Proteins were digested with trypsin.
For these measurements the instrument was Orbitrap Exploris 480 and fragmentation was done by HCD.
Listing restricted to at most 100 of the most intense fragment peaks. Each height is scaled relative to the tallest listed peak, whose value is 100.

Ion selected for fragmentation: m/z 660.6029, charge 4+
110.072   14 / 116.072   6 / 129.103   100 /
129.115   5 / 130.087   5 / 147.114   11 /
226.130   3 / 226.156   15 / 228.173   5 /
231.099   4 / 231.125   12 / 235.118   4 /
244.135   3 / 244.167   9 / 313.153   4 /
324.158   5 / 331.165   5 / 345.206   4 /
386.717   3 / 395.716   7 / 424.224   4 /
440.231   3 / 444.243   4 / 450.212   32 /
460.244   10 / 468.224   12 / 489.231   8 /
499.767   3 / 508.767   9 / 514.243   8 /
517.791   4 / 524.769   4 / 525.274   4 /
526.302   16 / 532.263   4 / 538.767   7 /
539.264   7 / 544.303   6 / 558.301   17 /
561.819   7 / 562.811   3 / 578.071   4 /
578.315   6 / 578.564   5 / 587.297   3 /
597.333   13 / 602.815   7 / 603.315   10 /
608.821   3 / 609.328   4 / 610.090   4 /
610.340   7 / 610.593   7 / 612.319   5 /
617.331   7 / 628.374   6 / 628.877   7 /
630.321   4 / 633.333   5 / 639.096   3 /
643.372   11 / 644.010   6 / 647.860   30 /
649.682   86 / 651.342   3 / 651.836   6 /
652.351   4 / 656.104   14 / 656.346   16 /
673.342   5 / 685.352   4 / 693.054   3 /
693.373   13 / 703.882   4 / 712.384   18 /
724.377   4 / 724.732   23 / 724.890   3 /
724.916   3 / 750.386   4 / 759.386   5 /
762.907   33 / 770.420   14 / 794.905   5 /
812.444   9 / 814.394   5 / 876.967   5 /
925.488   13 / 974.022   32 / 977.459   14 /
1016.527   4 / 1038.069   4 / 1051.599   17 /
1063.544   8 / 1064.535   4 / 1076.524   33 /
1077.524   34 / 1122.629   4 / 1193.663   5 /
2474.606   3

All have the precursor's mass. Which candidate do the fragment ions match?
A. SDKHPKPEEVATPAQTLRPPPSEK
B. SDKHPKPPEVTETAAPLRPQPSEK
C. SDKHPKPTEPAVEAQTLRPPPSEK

Answer: B, SDKHPKPPEVTETAAPLRPQPSEK.

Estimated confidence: 0.99
Fragment matches: y(1) +K at 147.114; y(4) +PSE at 460.244; y(6) +PQ at 685.352; y(9) +PLR at 1051.599; y(9)++ at 526.302; y(10) +A at 1122.629; y(10)++ at 561.819; y(11) +A at 1193.663; y(11)++ at 597.333; y(12)++ +T at 647.860; y(13)++ +E at 712.384; y(14)++ +T at 762.907; y(15)++ +V at 812.444; y(16)++ +E at 876.967; y(17)++ +P at 925.488; y(17)+++ at 617.331; y(18)++ +P at 974.022; y(18)+++ at 649.682; y(19)++ +K at 1038.069; y(20)+++ +P at 724.732; y(21)+++ +H at 770.420; y(22)++++ +K at 610.090; b(3) +SDK at 331.165; b(4) +H at 468.224; b(6) +PK at 693.373; b(7)++ +P at 395.716; b(8)++ +P at 444.243; b(9) +E at 1016.527; b(9)++ at 508.767; b(10)++ +V at 558.301; b(11)++ +T at 608.821; b(12)++ +E at 673.342; b(14)++ +TA at 759.386; b(15)++ +A at 794.905; b(18)+++ +PLR at 652.351; y(1)-H2O at 129.103; y(1)-NH3 at 130.087; y(9)-NH3++ at 517.791; y(13)-NH3++ at 703.882; b(3)-H2O at 313.153; b(4)-H2O at 450.212; b(7)-H2O++ at 386.717; b(9)-H2O++ at 499.767; b(14)-H2O++ at 750.386; a(4) at 440.231; prec-H2O++++ at 656.104; prec-NH3++++ at 656.346; int. PK at 226.156; int. TE at 231.099; int. HP at 235.118; int. PPE at 324.158; imm H at 110.072; imm R at 129.115; b(11)++ 13C at 609.328; y(22)++++ 13C at 610.340; y(22)++++ 13C2 at 610.593